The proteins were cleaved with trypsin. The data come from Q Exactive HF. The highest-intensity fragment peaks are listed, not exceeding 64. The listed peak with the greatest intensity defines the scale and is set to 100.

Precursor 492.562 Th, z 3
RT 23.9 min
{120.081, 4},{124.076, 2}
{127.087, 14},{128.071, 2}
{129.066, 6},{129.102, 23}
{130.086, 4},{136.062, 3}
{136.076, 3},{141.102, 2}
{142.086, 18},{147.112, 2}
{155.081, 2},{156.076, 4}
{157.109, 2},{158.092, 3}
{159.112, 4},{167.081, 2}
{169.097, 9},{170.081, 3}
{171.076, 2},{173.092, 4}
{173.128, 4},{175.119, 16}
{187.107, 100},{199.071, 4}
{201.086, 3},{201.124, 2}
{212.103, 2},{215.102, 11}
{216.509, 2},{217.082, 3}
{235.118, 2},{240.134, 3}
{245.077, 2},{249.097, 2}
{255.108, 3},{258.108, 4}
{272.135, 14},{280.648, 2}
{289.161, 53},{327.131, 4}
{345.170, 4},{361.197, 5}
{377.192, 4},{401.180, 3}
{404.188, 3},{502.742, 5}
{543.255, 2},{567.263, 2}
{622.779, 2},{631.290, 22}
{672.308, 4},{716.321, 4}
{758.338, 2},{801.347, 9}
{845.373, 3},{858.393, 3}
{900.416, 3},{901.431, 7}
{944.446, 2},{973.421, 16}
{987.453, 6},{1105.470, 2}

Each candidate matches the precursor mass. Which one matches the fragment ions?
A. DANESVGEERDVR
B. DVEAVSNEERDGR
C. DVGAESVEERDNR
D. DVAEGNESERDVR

C. b and y ions matched to peaks: 1 for A, 5 for B, 9 for C and 4 for D.

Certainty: secure
What each peak is: a2 187.11, y2 289.16, y11(2+) 631.29, y1 175.12, y2-17 272.14, b2 215.10, y6-17 801.35, int(GA) 129.07, y8-17 987.45, y8(2+) 502.74, y5(2+) 345.17, y5-17 672.31, int(AE-28) 173.09, int(ES-18) 199.07, int(GAE) 258.11, y1-17 158.09, y6-17(2+) 401.18, y3 404.19, int(ES) 217.08, int(AE) 201.09, y7-17 900.42, y9(2+) 567.26, y4(2+) 280.65, y11-17(2+) 622.78, y1-18 157.11